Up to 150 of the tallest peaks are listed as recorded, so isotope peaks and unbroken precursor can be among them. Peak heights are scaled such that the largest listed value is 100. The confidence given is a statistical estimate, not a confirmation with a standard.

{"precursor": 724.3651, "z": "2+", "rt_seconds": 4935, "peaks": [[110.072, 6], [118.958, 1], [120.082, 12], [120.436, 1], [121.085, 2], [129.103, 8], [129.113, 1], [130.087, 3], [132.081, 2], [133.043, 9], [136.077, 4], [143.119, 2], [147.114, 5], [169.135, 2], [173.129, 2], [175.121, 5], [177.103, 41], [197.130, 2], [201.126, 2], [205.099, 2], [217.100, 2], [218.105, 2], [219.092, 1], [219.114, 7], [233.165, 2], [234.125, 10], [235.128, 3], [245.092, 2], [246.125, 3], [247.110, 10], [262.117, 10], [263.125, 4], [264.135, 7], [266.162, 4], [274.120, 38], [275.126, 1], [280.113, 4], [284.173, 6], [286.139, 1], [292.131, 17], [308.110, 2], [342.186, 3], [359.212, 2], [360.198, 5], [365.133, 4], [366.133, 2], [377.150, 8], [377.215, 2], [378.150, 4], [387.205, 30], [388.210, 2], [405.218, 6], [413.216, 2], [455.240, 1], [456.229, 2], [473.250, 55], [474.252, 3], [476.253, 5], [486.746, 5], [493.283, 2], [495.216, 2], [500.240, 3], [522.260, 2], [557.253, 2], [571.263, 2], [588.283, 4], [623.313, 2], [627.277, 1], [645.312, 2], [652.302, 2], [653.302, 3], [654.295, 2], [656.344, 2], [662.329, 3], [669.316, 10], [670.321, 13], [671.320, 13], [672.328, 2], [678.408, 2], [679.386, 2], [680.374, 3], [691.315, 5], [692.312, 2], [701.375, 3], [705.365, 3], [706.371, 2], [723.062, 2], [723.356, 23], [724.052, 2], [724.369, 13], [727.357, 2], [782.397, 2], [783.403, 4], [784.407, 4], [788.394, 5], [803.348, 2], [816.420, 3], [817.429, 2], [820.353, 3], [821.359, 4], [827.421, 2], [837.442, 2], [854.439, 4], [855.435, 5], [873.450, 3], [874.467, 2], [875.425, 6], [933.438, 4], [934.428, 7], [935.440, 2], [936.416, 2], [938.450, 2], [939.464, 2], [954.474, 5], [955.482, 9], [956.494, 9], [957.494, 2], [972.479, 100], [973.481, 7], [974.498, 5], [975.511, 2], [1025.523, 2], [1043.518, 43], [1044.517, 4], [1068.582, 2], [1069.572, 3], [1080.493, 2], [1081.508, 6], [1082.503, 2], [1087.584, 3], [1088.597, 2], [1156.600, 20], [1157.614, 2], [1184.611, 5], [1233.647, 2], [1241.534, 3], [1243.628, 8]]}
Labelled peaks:
- 120.082: immonium F
- 121.085: immonium F iso1
- 129.113: immonium R
- 173.129: int SI-CO
- 175.121: y(1)
- 177.103: a(1)
- 201.126: int SI
- 205.099: b(1)
- 264.135: a(2)
- 274.120: b(2)-H2O
- 275.126: b(2)-H2O iso1
- 292.131: b(2)
- 377.215: a(3)
- 387.205: b(3)-H2O
- 388.210: b(3)-H2O iso1
- 405.218: b(3)
- 455.240: y(4)-H2O
- 456.229: y(4)-NH3
- 473.250: y(4)
- 474.252: y(4) iso1
- 476.253: b(4)
- 486.746: y(9)++
- 500.240: int PSSLD
- 522.260: y(10)++
- 588.283: y(5)
- 724.369: precursor++
- 788.394: y(7)
- 875.425: y(8)
- 954.474: y(9)-H2O
- 972.479: y(9)
- 973.481: y(9) iso1
- 1043.518: y(10)
- 1044.517: y(10) iso1
- 1156.600: y(11)
- 1243.628: y(12)
Candidates:
- [Carbamidomethyl]-FSIAPSSLDPSNR (confidence 0.85)
- none of these (confidence 0.15)
Modified residues: carbamidomethylation on the N-terminus; Explained intensity: 55%; Cleavages seen: 9 of 12; Neutral mass: 1446.716 Da; Order not fixed by the main ion series: S7-L8, P10-N12

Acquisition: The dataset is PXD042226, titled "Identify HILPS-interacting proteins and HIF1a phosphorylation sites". Sample organism: Homo sapiens. Sample details: material: RNA pull-down eluate; treatment: bait: biotinylated sense HILPS RNA. Proteolysis was carried out with trypsin. Note that the data were acquired on Q Exactive with HCD fragmentation.